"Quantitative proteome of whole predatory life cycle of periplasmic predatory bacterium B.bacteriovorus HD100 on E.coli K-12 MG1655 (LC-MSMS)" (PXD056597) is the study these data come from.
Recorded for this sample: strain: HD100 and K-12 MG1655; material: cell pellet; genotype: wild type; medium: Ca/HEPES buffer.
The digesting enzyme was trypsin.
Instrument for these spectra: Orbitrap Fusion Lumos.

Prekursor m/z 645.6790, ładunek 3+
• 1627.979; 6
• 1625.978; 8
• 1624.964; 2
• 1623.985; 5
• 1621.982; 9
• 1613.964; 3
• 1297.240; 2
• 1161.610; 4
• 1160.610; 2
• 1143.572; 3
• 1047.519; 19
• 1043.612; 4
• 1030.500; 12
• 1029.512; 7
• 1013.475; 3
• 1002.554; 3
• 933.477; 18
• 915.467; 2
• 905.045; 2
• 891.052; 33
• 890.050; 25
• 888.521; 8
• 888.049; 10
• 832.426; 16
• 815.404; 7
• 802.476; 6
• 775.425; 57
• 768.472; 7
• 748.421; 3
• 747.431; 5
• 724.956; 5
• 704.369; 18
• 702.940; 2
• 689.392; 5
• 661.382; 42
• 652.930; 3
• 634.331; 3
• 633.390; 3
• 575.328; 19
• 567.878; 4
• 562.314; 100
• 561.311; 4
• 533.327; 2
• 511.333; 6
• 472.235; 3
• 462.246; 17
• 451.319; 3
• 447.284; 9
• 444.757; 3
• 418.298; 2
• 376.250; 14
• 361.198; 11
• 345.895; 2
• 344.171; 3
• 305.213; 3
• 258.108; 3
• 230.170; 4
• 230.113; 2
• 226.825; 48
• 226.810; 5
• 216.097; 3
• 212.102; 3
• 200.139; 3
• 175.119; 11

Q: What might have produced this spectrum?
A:
1) [+304.2071]-AADVNLNTQELTWR (0.99)

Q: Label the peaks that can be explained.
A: 175.119: y1 | 212.102: TQ-H2O internal | 216.097: NT internal | 230.113: TQ internal | 258.108: QE internal | 305.213: cleaved tag | 344.171: y2-NH3 | 361.198: y2 | 376.250: b1 | 447.284: b2 | 462.246: y3 | 562.314: b3 | 575.328: y4 | 633.390: a4 | 661.382: b4 | 704.369: y5 | 747.431: a5 | 775.425: b5 | 815.404: y6-NH3 | 832.426: y6 | 915.467: y7-H2O | 933.477: y7 | 1002.554: b7 | 1029.512: y8-H2O | 1030.500: y8-NH3 | 1047.519: y8 | 1143.572: y9-NH3 | 1160.610: y9